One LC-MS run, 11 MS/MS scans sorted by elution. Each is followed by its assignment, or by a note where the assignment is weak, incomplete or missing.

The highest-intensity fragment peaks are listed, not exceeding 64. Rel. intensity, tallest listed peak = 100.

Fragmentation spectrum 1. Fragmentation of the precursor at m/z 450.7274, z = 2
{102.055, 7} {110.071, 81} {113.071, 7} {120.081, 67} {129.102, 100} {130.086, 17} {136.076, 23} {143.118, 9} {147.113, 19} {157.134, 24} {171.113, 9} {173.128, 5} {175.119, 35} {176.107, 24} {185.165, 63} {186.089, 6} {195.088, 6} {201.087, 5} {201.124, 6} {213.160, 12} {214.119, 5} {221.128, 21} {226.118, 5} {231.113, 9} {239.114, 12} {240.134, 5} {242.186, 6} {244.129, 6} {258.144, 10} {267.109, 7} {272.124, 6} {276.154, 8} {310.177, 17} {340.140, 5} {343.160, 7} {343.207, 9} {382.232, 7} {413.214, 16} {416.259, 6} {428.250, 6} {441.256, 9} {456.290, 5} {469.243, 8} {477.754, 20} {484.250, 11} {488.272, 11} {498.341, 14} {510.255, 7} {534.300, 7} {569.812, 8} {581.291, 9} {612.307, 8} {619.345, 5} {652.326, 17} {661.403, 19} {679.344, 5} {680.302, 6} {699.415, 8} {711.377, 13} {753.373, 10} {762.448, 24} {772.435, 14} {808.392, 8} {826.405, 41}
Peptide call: FTAAAEYK
Estimated confidence: probable
Matched intensity: 36%
Fragment assignments:
{102.055, 7}[immonium E] {110.071, 81}[unknown] {113.071, 7}[unknown] {120.081, 67}[immonium F] {129.102, 100}[y1-H2O] {130.086, 17}[y1-NH3] {136.076, 23}[immonium Y] {143.118, 9}[unknown] {147.113, 19}[y1] {157.134, 24}[unknown] {171.113, 9}[unknown] {173.128, 5}[unknown] {175.119, 35}[unknown] {176.107, 24}[unknown] {185.165, 63}[unknown] {186.089, 6}[unknown] {195.088, 6}[unknown] {201.087, 5}[unknown] {201.124, 6}[unknown] {213.160, 12}[unknown] {214.119, 5}[int AAA] {221.128, 21}[a2] {226.118, 5}[int TAA-H2O] {231.113, 9}[b2-H2O] {239.114, 12}[unknown] {240.134, 5}[unknown] {242.186, 6}[unknown] {244.129, 6}[int TAA] {258.144, 10}[unknown] {267.109, 7}[unknown] {272.124, 6}[int AAE] {276.154, 8}[unknown] {310.177, 17}[y2] {340.140, 5}[unknown] {343.160, 7}[int AAAE] {343.207, 9}[unknown] {382.232, 7}[unknown] {413.214, 16}[unknown] {416.259, 6}[unknown] {428.250, 6}[unknown] {441.256, 9}[unknown] {456.290, 5}[unknown] {469.243, 8}[unknown] {477.754, 20}[unknown] {484.250, 11}[unknown] {488.272, 11}[unknown] {498.341, 14}[unknown] {510.255, 7}[y4] {534.300, 7}[unknown] {569.812, 8}[unknown] {581.291, 9}[y5] {612.307, 8}[unknown] {619.345, 5}[unknown] {652.326, 17}[y6] {661.403, 19}[unknown] {679.344, 5}[unknown] {680.302, 6}[unknown] {699.415, 8}[unknown] {711.377, 13}[unknown] {753.373, 10}[y7] {762.448, 24}[unknown] {772.435, 14}[unknown] {808.392, 8}[unknown] {826.405, 41}[unknown]

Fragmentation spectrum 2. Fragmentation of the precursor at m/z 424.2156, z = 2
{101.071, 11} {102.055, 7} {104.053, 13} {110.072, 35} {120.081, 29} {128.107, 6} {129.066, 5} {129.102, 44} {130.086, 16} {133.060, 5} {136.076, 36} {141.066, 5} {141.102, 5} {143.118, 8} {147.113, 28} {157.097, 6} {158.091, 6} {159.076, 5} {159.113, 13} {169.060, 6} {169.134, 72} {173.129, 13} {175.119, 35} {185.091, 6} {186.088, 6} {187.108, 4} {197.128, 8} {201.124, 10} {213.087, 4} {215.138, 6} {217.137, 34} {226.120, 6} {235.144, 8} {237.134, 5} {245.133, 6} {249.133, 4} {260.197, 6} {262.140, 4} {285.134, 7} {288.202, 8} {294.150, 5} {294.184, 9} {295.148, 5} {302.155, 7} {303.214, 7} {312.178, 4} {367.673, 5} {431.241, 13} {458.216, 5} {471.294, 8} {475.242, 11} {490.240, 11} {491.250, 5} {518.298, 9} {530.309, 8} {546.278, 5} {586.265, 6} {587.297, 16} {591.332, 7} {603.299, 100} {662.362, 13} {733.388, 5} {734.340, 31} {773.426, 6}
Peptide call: LMGAYHR
Estimated confidence: confident
Matched intensity: 42%
Fragment assignments:
{101.071, 11}[int GA-CO] {102.055, 7}[unknown] {104.053, 13}[immonium M] {110.072, 35}[immonium H] {120.081, 29}[unknown] {128.107, 6}[unknown] {129.066, 5}[int GA] {129.102, 44}[unknown] {130.086, 16}[unknown] {133.060, 5}[unknown] {136.076, 36}[immonium Y] {141.066, 5}[unknown] {141.102, 5}[unknown] {143.118, 8}[unknown] {147.113, 28}[unknown] {157.097, 6}[unknown] {158.091, 6}[y1-NH3] {159.076, 5}[unknown] {159.113, 13}[unknown] {169.060, 6}[unknown] {169.134, 72}[unknown] {173.129, 13}[unknown] {175.119, 35}[y1] {185.091, 6}[unknown] {186.088, 6}[unknown] {187.108, 4}[unknown] {197.128, 8}[unknown] {201.124, 10}[unknown] {213.087, 4}[unknown] {215.138, 6}[unknown] {217.137, 34}[a2] {226.120, 6}[unknown] {235.144, 8}[unknown] {237.134, 5}[unknown] {245.133, 6}[b2] {249.133, 4}[unknown] {260.197, 6}[unknown] {262.140, 4}[unknown] {285.134, 7}[unknown] {288.202, 8}[unknown] {294.150, 5}[unknown] {294.184, 9}[unknown] {295.148, 5}[y2-NH3] {302.155, 7}[b3] {303.214, 7}[unknown] {312.178, 4}[y2] {367.673, 5}[y6^2] {431.241, 13}[unknown] {458.216, 5}[y3-NH3] {471.294, 8}[unknown] {475.242, 11}[y3] {490.240, 11}[unknown] {491.250, 5}[unknown] {518.298, 9}[unknown] {530.309, 8}[unknown] {546.278, 5}[y4] {586.265, 6}[unknown] {587.297, 16}[unknown] {591.332, 7}[unknown] {603.299, 100}[y5] {662.362, 13}[unknown] {733.388, 5}[unknown] {734.340, 31}[y6] {773.426, 6}[unknown]

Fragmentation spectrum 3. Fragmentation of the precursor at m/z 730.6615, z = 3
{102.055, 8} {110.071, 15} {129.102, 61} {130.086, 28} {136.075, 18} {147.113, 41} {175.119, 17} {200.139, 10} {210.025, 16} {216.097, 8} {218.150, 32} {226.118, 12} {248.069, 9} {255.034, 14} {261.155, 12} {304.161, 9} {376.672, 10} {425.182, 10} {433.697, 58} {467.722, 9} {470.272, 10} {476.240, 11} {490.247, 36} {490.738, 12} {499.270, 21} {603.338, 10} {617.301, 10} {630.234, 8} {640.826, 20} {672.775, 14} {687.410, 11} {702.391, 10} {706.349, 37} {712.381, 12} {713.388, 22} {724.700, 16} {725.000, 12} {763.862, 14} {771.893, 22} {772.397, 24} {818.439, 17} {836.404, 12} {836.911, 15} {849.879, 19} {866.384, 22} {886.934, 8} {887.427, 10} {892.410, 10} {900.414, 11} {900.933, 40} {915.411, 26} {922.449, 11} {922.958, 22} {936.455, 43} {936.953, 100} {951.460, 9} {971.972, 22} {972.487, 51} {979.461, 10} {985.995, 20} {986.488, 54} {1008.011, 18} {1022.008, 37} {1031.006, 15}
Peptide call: none found

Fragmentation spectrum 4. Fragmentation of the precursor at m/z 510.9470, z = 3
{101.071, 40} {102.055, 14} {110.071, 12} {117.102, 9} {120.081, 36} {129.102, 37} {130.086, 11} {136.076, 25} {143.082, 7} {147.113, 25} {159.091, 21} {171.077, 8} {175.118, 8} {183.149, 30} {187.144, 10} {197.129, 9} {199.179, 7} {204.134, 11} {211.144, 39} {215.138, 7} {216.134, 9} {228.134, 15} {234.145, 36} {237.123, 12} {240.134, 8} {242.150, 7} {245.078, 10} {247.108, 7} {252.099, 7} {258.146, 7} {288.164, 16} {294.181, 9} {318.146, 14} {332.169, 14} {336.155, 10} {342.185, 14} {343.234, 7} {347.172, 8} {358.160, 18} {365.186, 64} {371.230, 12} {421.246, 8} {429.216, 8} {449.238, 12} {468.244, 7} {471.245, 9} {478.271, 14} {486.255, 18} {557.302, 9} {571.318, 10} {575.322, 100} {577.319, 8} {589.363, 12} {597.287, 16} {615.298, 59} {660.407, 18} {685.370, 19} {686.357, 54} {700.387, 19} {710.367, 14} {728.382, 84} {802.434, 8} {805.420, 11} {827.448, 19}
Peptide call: KELDEIVQPIMSK picked at isotope +1
Estimated confidence: confident
Matched intensity: 71%
Fragment assignments:
{101.071, 40}[immonium Q] {102.055, 14}[immonium E] {110.071, 12}[unknown] {117.102, 9}[unknown] {120.081, 36}[unknown] {129.102, 37}[y1-H2O] {130.086, 11}[y1-NH3] {136.076, 25}[unknown] {143.082, 7}[unknown] {147.113, 25}[y1] {159.091, 21}[unknown] {171.077, 8}[unknown] {175.118, 8}[unknown] {183.149, 30}[int PI-CO] {187.144, 10}[unknown] {197.129, 9}[unknown] {199.179, 7}[unknown] {204.134, 11}[unknown] {211.144, 39}[int PI] {215.138, 7}[unknown] {216.134, 9}[y2-H2O] {228.134, 15}[int VQ] {234.145, 36}[y2] {237.123, 12}[unknown] {240.134, 8}[b2-H2O] {242.150, 7}[unknown] {245.078, 10}[int DE] {247.108, 7}[unknown] {252.099, 7}[unknown] {258.146, 7}[b2] {288.164, 16}[y5^2] {294.181, 9}[unknown] {318.146, 14}[unknown] {332.169, 14}[unknown] {336.155, 10}[unknown] {342.185, 14}[int PIM] {343.234, 7}[a3] {347.172, 8}[y3-H2O] {358.160, 18}[int ELD] {365.186, 64}[y3] {371.230, 12}[b3] {421.246, 8}[unknown] {429.216, 8}[int PIMS] {449.238, 12}[unknown] {468.244, 7}[b4-H2O] {471.245, 9}[int LDEI] {478.271, 14}[y4] {486.255, 18}[b4] {557.302, 9}[unknown] {571.318, 10}[unknown] {575.322, 100}[y5] {577.319, 8}[unknown] {589.363, 12}[unknown] {597.287, 16}[b5-H2O] {615.298, 59}[b5] {660.407, 18}[unknown] {685.370, 19}[y6-H2O] {686.357, 54}[y6-NH3] {700.387, 19}[a6] {710.367, 14}[b6-H2O] {728.382, 84}[b6] {802.434, 8}[unknown] {805.420, 11}[unknown] {827.448, 19}[b7]

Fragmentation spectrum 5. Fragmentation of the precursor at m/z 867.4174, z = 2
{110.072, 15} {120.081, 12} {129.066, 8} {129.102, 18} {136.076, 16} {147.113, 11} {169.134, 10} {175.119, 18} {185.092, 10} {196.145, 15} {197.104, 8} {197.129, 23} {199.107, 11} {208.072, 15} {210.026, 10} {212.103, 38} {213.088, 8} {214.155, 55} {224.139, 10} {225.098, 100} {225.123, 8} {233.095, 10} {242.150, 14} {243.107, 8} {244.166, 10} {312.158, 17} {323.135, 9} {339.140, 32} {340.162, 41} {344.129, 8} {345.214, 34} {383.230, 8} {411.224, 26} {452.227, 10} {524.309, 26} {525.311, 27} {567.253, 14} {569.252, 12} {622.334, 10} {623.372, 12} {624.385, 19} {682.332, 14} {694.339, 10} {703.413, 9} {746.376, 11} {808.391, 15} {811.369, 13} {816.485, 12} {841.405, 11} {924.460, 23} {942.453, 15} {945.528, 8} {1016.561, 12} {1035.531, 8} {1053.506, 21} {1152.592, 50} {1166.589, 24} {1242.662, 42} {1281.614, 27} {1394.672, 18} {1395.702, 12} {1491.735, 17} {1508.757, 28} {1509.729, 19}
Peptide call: SHNLDLELEIAC[Carbamidomethyl]YR picked at isotope +1
Estimated confidence: confident
Matched intensity: 33%
Fragment assignments:
{110.072, 15}[immonium H] {120.081, 12}[unknown] {129.066, 8}[unknown] {129.102, 18}[unknown] {136.076, 16}[immonium Y] {147.113, 11}[unknown] {169.134, 10}[unknown] {175.119, 18}[y1] {185.092, 10}[unknown] {196.145, 15}[unknown] {197.104, 8}[a2] {197.129, 23}[unknown] {199.107, 11}[unknown] {208.072, 15}[unknown] {210.026, 10}[unknown] {212.103, 38}[unknown] {213.088, 8}[unknown] {214.155, 55}[unknown] {224.139, 10}[unknown] {225.098, 100}[b2] {225.123, 8}[unknown] {233.095, 10}[unknown] {242.150, 14}[unknown] {243.107, 8}[unknown] {244.166, 10}[unknown] {312.158, 17}[unknown] {323.135, 9}[unknown] {339.140, 32}[b3] {340.162, 41}[unknown] {344.129, 8}[unknown] {345.214, 34}[unknown] {383.230, 8}[unknown] {411.224, 26}[unknown] {452.227, 10}[b4] {524.309, 26}[unknown] {525.311, 27}[unknown] {567.253, 14}[b5] {569.252, 12}[y4] {622.334, 10}[unknown] {623.372, 12}[unknown] {624.385, 19}[unknown] {682.332, 14}[y5] {694.339, 10}[unknown] {703.413, 9}[unknown] {746.376, 11}[unknown] {808.391, 15}[unknown] {811.369, 13}[y6] {816.485, 12}[unknown] {841.405, 11}[unknown] {924.460, 23}[y7] {942.453, 15}[unknown] {945.528, 8}[unknown] {1016.561, 12}[unknown] {1035.531, 8}[unknown] {1053.506, 21}[y8] {1152.592, 50}[unknown] {1166.589, 24}[y9] {1242.662, 42}[unknown] {1281.614, 27}[y10] {1394.672, 18}[unknown] {1395.702, 12}[unknown] {1491.735, 17}[y12-NH3] {1508.757, 28}[y12] {1509.729, 19}[unknown]

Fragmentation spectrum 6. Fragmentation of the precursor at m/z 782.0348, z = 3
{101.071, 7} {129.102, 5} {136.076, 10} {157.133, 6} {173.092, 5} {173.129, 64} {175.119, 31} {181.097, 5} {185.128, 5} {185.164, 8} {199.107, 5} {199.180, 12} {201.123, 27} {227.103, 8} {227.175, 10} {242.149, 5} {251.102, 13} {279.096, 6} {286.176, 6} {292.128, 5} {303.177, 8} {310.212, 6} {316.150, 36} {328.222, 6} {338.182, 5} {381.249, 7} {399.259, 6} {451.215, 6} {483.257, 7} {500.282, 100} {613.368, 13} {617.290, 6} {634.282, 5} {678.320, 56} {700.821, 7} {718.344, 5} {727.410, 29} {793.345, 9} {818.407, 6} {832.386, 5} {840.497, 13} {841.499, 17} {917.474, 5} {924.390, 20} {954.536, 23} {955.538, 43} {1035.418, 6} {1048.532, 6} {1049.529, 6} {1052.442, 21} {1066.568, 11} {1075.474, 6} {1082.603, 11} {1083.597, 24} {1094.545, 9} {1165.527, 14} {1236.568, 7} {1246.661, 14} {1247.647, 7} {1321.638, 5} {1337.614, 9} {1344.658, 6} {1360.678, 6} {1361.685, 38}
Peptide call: ALEDDISSLPEVDQNTAQN[Deamidated]GAR
Estimated confidence: probable
Matched intensity: 10%
Fragment assignments:
{101.071, 7}[immonium Q] {129.102, 5}[unknown] {136.076, 10}[unknown] {157.133, 6}[a2] {173.092, 5}[unknown] {173.129, 64}[unknown] {175.119, 31}[y1] {181.097, 5}[unknown] {185.128, 5}[b2] {185.164, 8}[unknown] {199.107, 5}[unknown] {199.180, 12}[unknown] {201.123, 27}[unknown] {227.103, 8}[unknown] {227.175, 10}[unknown] {242.149, 5}[unknown] {251.102, 13}[unknown] {279.096, 6}[unknown] {286.176, 6}[a3] {292.128, 5}[unknown] {303.177, 8}[y3] {310.212, 6}[unknown] {316.150, 36}[unknown] {328.222, 6}[unknown] {338.182, 5}[unknown] {381.249, 7}[unknown] {399.259, 6}[unknown] {451.215, 6}[unknown] {483.257, 7}[unknown] {500.282, 100}[unknown] {613.368, 13}[unknown] {617.290, 6}[y6] {634.282, 5}[unknown] {678.320, 56}[unknown] {700.821, 7}[y13^2] {718.344, 5}[y7] {727.410, 29}[unknown] {793.345, 9}[unknown] {818.407, 6}[unknown] {832.386, 5}[y8] {840.497, 13}[unknown] {841.499, 17}[unknown] {917.474, 5}[unknown] {924.390, 20}[unknown] {954.536, 23}[unknown] {955.538, 43}[unknown] {1035.418, 6}[unknown] {1048.532, 6}[unknown] {1049.529, 6}[unknown] {1052.442, 21}[unknown] {1066.568, 11}[unknown] {1075.474, 6}[y10] {1082.603, 11}[unknown] {1083.597, 24}[unknown] {1094.545, 9}[unknown] {1165.527, 14}[unknown] {1236.568, 7}[unknown] {1246.661, 14}[unknown] {1247.647, 7}[unknown] {1321.638, 5}[unknown] {1337.614, 9}[unknown] {1344.658, 6}[unknown] {1360.678, 6}[unknown] {1361.685, 38}[unknown]

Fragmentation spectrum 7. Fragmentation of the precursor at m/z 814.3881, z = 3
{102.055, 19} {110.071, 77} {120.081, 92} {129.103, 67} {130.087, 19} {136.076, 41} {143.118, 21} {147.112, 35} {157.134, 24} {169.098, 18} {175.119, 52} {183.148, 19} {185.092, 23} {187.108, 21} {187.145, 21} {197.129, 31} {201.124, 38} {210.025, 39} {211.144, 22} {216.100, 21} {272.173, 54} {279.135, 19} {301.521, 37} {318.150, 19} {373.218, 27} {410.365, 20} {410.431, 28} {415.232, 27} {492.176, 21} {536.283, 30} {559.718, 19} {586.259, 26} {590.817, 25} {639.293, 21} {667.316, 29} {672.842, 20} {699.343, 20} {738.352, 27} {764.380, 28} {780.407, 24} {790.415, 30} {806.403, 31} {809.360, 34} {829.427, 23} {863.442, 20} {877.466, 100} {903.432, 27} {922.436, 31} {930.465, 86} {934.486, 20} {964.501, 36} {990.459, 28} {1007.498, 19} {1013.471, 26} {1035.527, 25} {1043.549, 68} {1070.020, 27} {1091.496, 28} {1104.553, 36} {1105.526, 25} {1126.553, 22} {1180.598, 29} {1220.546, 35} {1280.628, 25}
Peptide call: ALEHGMVGM[Oxidation]AFTNTSPLMYPTR picked at isotope +1
Estimated confidence: confident
Matched intensity: 32%
Fragment assignments:
{102.055, 19}[immonium E] {110.071, 77}[immonium H] {120.081, 92}[immonium F] {129.103, 67}[unknown] {130.087, 19}[unknown] {136.076, 41}[immonium Y] {143.118, 21}[unknown] {147.112, 35}[unknown] {157.134, 24}[a2] {169.098, 18}[unknown] {175.119, 52}[y1] {183.148, 19}[unknown] {185.092, 23}[unknown] {187.108, 21}[unknown] {187.145, 21}[unknown] {197.129, 31}[unknown] {201.124, 38}[unknown] {210.025, 39}[unknown] {211.144, 22}[unknown] {216.100, 21}[unknown] {272.173, 54}[unknown] {279.135, 19}[unknown] {301.521, 37}[unknown] {318.150, 19}[unknown] {373.218, 27}[y3] {410.365, 20}[unknown] {410.431, 28}[unknown] {415.232, 27}[unknown] {492.176, 21}[unknown] {536.283, 30}[y4] {559.718, 19}[unknown] {586.259, 26}[unknown] {590.817, 25}[unknown] {639.293, 21}[b6] {667.316, 29}[y5] {672.842, 20}[unknown] {699.343, 20}[unknown] {738.352, 27}[b7] {764.380, 28}[unknown] {780.407, 24}[y6] {790.415, 30}[unknown] {806.403, 31}[unknown] {809.360, 34}[unknown] {829.427, 23}[unknown] {863.442, 20}[unknown] {877.466, 100}[y7] {903.432, 27}[unknown] {922.436, 31}[unknown] {930.465, 86}[unknown] {934.486, 20}[unknown] {964.501, 36}[y8] {990.459, 28}[unknown] {1007.498, 19}[unknown] {1013.471, 26}[b10] {1035.527, 25}[unknown] {1043.549, 68}[unknown] {1070.020, 27}[unknown] {1091.496, 28}[unknown] {1104.553, 36}[unknown] {1105.526, 25}[unknown] {1126.553, 22}[unknown] {1180.598, 29}[unknown] {1220.546, 35}[unknown] {1280.628, 25}[y11]

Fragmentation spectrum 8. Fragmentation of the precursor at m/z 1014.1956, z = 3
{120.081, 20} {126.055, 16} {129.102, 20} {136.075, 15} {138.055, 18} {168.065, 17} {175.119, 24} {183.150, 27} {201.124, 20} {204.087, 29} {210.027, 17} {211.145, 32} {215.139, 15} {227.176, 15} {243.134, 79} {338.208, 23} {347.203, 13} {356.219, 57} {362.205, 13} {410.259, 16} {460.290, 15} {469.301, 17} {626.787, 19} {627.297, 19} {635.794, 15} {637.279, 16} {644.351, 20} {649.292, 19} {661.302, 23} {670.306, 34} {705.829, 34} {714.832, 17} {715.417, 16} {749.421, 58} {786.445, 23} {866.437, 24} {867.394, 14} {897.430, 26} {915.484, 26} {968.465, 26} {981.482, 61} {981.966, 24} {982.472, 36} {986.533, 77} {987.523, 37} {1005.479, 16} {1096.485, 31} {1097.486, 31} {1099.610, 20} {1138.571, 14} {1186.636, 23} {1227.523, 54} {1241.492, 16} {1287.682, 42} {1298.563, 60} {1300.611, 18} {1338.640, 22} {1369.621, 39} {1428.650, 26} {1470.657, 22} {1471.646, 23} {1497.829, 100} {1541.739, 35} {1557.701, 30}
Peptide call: IPEHC[Carbamidomethyl]IFASNTSALPITSIAEASIRPDK picked at isotope +2
Estimated confidence: confident
Matched intensity: 45%
Fragment assignments:
{120.081, 20}[immonium F] {126.055, 16}[unknown] {129.102, 20}[y1-H2O] {136.075, 15}[unknown] {138.055, 18}[unknown] {168.065, 17}[unknown] {175.119, 24}[unknown] {183.150, 27}[a2] {201.124, 20}[int SI] {204.087, 29}[unknown] {210.027, 17}[unknown] {211.145, 32}[b2] {215.139, 15}[int IT] {227.176, 15}[unknown] {243.134, 79}[unknown] {338.208, 23}[unknown] {347.203, 13}[unknown] {356.219, 57}[unknown] {362.205, 13}[unknown] {410.259, 16}[unknown] {460.290, 15}[unknown] {469.301, 17}[unknown] {626.787, 19}[b11-H2O^2] {627.297, 19}[b11-NH3^2] {635.794, 15}[b11^2] {637.279, 16}[b5] {644.351, 20}[y12^2] {649.292, 19}[unknown] {661.302, 23}[unknown] {670.306, 34}[b12-H2O^2] {705.829, 34}[b13-H2O^2] {714.832, 17}[b13^2] {715.417, 16}[y6] {749.421, 58}[y14^2] {786.445, 23}[y7] {866.437, 24}[unknown] {867.394, 14}[unknown] {897.430, 26}[b7] {915.484, 26}[y8] {968.465, 26}[b8] {981.482, 61}[unknown] {981.966, 24}[unknown] {982.472, 36}[unknown] {986.533, 77}[y9] {987.523, 37}[unknown] {1005.479, 16}[unknown] {1096.485, 31}[unknown] {1097.486, 31}[unknown] {1099.610, 20}[y10] {1138.571, 14}[unknown] {1186.636, 23}[y11] {1227.523, 54}[unknown] {1241.492, 16}[unknown] {1287.682, 42}[y12] {1298.563, 60}[unknown] {1300.611, 18}[unknown] {1338.640, 22}[unknown] {1369.621, 39}[unknown] {1428.650, 26}[b13] {1470.657, 22}[unknown] {1471.646, 23}[unknown] {1497.829, 100}[y14] {1541.739, 35}[b14] {1557.701, 30}[unknown]

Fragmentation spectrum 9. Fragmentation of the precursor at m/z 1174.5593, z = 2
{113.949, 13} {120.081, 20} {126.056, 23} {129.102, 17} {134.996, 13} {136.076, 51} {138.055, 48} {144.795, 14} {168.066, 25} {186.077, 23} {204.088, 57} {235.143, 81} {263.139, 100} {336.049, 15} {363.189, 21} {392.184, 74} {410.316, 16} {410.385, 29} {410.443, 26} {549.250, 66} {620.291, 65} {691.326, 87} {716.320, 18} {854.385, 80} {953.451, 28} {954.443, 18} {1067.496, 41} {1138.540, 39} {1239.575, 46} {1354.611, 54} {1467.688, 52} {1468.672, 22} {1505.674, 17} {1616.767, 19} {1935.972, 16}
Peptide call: YVELGGNFIDTANVYAAGESEK picked at isotope +1
Estimated confidence: confident
Matched intensity: 71%
Fragment assignments:
{113.949, 13}[unknown] {120.081, 20}[immonium F] {126.056, 23}[unknown] {129.102, 17}[y1-H2O] {134.996, 13}[unknown] {136.076, 51}[immonium Y] {138.055, 48}[unknown] {144.795, 14}[unknown] {168.066, 25}[unknown] {186.077, 23}[unknown] {204.088, 57}[unknown] {235.143, 81}[a2] {263.139, 100}[b2] {336.049, 15}[unknown] {363.189, 21}[y3] {392.184, 74}[b3] {410.316, 16}[unknown] {410.385, 29}[unknown] {410.443, 26}[unknown] {549.250, 66}[y5] {620.291, 65}[y6] {691.326, 87}[y7] {716.320, 18}[b7-NH3] {854.385, 80}[y8] {953.451, 28}[y9] {954.443, 18}[unknown] {1067.496, 41}[y10] {1138.540, 39}[y11] {1239.575, 46}[y12] {1354.611, 54}[y13] {1467.688, 52}[y14] {1468.672, 22}[unknown] {1505.674, 17}[unknown] {1616.767, 19}[unknown] {1935.972, 16}[unknown]

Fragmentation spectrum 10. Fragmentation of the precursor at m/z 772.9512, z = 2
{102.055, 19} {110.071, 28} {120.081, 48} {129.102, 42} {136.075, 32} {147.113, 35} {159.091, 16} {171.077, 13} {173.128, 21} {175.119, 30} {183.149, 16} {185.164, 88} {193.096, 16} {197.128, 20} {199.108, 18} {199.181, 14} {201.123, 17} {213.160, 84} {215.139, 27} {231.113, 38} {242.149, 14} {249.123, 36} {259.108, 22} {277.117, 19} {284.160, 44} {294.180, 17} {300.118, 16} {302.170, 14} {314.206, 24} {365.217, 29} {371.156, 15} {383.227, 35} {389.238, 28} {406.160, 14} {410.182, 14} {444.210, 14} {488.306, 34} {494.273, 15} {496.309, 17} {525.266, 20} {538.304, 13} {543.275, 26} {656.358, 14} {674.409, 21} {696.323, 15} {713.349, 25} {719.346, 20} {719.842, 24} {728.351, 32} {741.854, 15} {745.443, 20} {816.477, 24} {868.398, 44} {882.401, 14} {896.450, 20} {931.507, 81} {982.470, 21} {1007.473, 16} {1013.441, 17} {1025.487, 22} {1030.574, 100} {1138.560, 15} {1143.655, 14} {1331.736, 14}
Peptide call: VLTSIVDAASVIVEK picked at isotope +1
Estimated confidence: confident
Matched intensity: 42%
Fragment assignments:
{102.055, 19}[immonium E] {110.071, 28}[unknown] {120.081, 48}[unknown] {129.102, 42}[y1-H2O] {136.075, 32}[unknown] {147.113, 35}[y1] {159.091, 16}[unknown] {171.077, 13}[unknown] {173.128, 21}[unknown] {175.119, 30}[unknown] {183.149, 16}[unknown] {185.164, 88}[a2] {193.096, 16}[unknown] {197.128, 20}[unknown] {199.108, 18}[unknown] {199.181, 14}[unknown] {201.123, 17}[unknown] {213.160, 84}[b2] {215.139, 27}[unknown] {231.113, 38}[unknown] {242.149, 14}[unknown] {249.123, 36}[unknown] {259.108, 22}[unknown] {277.117, 19}[unknown] {284.160, 44}[int LTS-H2O] {294.180, 17}[unknown] {300.118, 16}[unknown] {302.170, 14}[int LTS] {314.206, 24}[b3] {365.217, 29}[unknown] {371.156, 15}[unknown] {383.227, 35}[b4-H2O] {389.238, 28}[unknown] {406.160, 14}[unknown] {410.182, 14}[unknown] {444.210, 14}[unknown] {488.306, 34}[y4] {494.273, 15}[unknown] {496.309, 17}[b5-H2O] {525.266, 20}[unknown] {538.304, 13}[unknown] {543.275, 26}[unknown] {656.358, 14}[unknown] {674.409, 21}[y6] {696.323, 15}[unknown] {713.349, 25}[unknown] {719.346, 20}[unknown] {719.842, 24}[unknown] {728.351, 32}[unknown] {741.854, 15}[unknown] {745.443, 20}[y7] {816.477, 24}[y8] {868.398, 44}[unknown] {882.401, 14}[unknown] {896.450, 20}[unknown] {931.507, 81}[y9] {982.470, 21}[unknown] {1007.473, 16}[unknown] {1013.441, 17}[unknown] {1025.487, 22}[unknown] {1030.574, 100}[y10] {1138.560, 15}[unknown] {1143.655, 14}[y11] {1331.736, 14}[y13]

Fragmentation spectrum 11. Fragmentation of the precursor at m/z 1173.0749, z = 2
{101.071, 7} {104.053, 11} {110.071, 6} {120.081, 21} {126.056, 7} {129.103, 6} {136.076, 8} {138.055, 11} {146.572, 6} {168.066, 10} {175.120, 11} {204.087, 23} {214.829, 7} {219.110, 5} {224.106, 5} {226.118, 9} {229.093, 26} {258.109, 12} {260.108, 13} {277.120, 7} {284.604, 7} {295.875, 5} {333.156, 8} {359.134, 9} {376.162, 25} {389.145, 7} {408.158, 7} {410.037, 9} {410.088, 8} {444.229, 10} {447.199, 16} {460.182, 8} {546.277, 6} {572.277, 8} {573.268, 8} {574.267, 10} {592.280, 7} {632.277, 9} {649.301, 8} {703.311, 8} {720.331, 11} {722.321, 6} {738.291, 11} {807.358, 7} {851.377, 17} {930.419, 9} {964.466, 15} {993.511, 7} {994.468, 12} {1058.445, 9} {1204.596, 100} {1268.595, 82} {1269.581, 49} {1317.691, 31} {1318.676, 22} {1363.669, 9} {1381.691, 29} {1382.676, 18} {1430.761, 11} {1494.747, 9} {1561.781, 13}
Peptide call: LAMQEFMILPTGASSFTE[Methyl]AMR
Estimated confidence: unlikely
Fragment assignments:
{101.071, 7}[immonium Q] {104.053, 11}[immonium M] {110.071, 6}[unknown] {120.081, 21}[immonium F] {126.056, 7}[unknown] {129.103, 6}[unknown] {136.076, 8}[unknown] {138.055, 11}[unknown] {146.572, 6}[unknown] {168.066, 10}[unknown] {175.120, 11}[y1] {204.087, 23}[unknown] {214.829, 7}[unknown] {219.110, 5}[unknown] {224.106, 5}[unknown] {226.118, 9}[unknown] {229.093, 26}[unknown] {258.109, 12}[unknown] {260.108, 13}[unknown] {277.120, 7}[unknown] {284.604, 7}[unknown] {295.875, 5}[unknown] {333.156, 8}[unknown] {359.134, 9}[unknown] {376.162, 25}[unknown] {389.145, 7}[unknown] {408.158, 7}[int EFM] {410.037, 9}[unknown] {410.088, 8}[unknown] {444.229, 10}[b4] {447.199, 16}[unknown] {460.182, 8}[unknown] {546.277, 6}[unknown] {572.277, 8}[unknown] {573.268, 8}[b5] {574.267, 10}[unknown] {592.280, 7}[unknown] {632.277, 9}[unknown] {649.301, 8}[unknown] {703.311, 8}[b6-NH3] {720.331, 11}[b6] {722.321, 6}[unknown] {738.291, 11}[unknown] {807.358, 7}[unknown] {851.377, 17}[b7] {930.419, 9}[unknown] {964.466, 15}[b8] {993.511, 7}[unknown] {994.468, 12}[unknown] {1058.445, 9}[unknown] {1204.596, 100}[unknown] {1268.595, 82}[y12] {1269.581, 49}[unknown] {1317.691, 31}[unknown] {1318.676, 22}[unknown] {1363.669, 9}[y13-H2O] {1381.691, 29}[y13] {1382.676, 18}[unknown] {1430.761, 11}[unknown] {1494.747, 9}[y14] {1561.781, 13}[unknown]

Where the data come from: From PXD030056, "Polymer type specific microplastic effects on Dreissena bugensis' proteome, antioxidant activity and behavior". Sampled organism(s): Dreissena rostriformis bugensis. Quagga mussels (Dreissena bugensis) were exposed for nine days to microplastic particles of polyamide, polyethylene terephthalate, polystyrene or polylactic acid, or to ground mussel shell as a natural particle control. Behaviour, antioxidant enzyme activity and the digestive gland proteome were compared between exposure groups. Recorded for this sample: material: digestive gland. For digestion, trypsin was used. Spectrometer: Q Exactive HF-X.